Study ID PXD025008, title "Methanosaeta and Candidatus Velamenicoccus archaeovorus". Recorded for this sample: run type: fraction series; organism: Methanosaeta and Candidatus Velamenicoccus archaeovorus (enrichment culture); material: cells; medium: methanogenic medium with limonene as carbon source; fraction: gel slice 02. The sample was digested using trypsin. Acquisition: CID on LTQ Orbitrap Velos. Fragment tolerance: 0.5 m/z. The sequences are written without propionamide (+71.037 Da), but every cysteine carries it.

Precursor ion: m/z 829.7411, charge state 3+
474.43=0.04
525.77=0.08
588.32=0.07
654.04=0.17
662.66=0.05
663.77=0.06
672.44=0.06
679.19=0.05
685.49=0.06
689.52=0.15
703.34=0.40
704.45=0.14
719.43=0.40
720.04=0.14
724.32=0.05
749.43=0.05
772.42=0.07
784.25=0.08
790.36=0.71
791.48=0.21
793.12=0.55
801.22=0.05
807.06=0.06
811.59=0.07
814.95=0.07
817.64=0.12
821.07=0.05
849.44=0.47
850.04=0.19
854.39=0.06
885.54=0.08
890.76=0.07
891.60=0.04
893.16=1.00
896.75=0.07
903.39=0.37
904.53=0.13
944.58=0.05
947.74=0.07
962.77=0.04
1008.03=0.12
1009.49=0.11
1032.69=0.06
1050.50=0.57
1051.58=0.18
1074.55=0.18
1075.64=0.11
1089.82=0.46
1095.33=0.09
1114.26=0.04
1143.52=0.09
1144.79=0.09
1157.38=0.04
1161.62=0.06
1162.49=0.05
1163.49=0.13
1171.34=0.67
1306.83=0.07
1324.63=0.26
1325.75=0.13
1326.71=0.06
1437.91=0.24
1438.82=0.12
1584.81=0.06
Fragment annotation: [(588.32, "y4"), (703.34, "y5"), (790.36, "y6"), (903.39, "y7"), (1050.50, "y8"), (525.77, "y8(2+)"), (1163.49, "y9"), (663.77, "y10(2+)"), (1095.33, "y19(2+)"), (1144.79, "y20(2+)"), (689.52, "b7"), (1074.55, "b12"), (1161.62, "b13"), (1324.63, "b14"), (719.43, "b15(2+)"), (1584.81, "b16"), (793.12, "b16(2+)"), (849.44, "b17(2+)"), (893.16, "b18(2+)"), (1008.03, "b20(2+)"), (1089.82, "b21(2+)"), (1171.34, "b22(2+)"), (772.42, "y6-H2O"), (672.44, "b7-NH3"), (1143.52, "b13-H2O"), (654.04, "b14-H2O(2+)"), (704.45, "y5 M+1"), (791.48, "y6 M+1"), (904.53, "y7 M+1"), (1051.58, "y8 M+1"), (1075.64, "b12 M+1"), (1162.49, "b13 M+1"), (1325.75, "b14 M+1")]
Putative peptide: AGAVNYIGGSALSYIFLSDDYYK (almost certain, 99%)
Molecular formula: C116H167N25O36
Calculated mass: 2486.2006 Da
Error: +0.4 ppm
Share of listed intensity explained: 78%
Backbone bonds with an ion: 14 of 22
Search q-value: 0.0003
Observed mass: 2486.201 Da
Residues whose order the peaks leave open: A1-A3, N5-I7, G8-L12